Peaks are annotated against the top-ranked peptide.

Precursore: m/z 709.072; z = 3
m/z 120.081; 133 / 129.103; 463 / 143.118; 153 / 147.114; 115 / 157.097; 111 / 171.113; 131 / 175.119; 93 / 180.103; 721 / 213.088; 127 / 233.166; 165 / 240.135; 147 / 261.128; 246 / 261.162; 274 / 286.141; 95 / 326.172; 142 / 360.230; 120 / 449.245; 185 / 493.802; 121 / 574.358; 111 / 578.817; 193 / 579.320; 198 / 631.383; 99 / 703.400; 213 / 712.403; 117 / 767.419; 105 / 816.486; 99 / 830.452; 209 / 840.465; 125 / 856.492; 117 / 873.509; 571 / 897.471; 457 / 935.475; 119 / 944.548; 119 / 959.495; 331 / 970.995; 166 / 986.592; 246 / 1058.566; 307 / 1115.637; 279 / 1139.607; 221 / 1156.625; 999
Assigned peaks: {"y1+ +K": 147.114, "y5+": 574.358, "y6+ +E": 703.400, "y7+ +I": 816.486, "y8+ +G": 873.509, "y9+ +I": 986.592, "y9++": 493.802, "y10+ +E": 1115.637, "y16++": 856.492, "b2+ +GV": 157.097, "b3+ +E": 286.141, "b7+": 712.403, "b8+ +Q": 840.465, "b9++ +G": 449.245, "b11+ +IE": 1139.607, "b15-H2O++": 767.419, "a2+": 129.103, "int GI-CO": 143.118, "int GI": 171.113}
Top candidate: GVEKGIQQGIEIGIEKGIEK [very high]
Matched intensity: 40% | Bonds covered: 13 of 19 | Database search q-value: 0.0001 | Neutral mass: 2124.194 Da | Residues whose order the peaks leave open: G1-V2, G5-Q7, K16-E19

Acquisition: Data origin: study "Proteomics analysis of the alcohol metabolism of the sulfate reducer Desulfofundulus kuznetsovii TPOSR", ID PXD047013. Sample organism: Desulfofundulus sp. TPOSR. Conditions of this sample: strain: TPOSR (DSM 110707); genome: GCF_011393055.1; material: cells; treatment: lactate (20 mM) as electron donor; time: mid-exponential phase. The peptides result from digestion with trypsin. These are HCD spectra acquired on Orbitrap Exploris 480.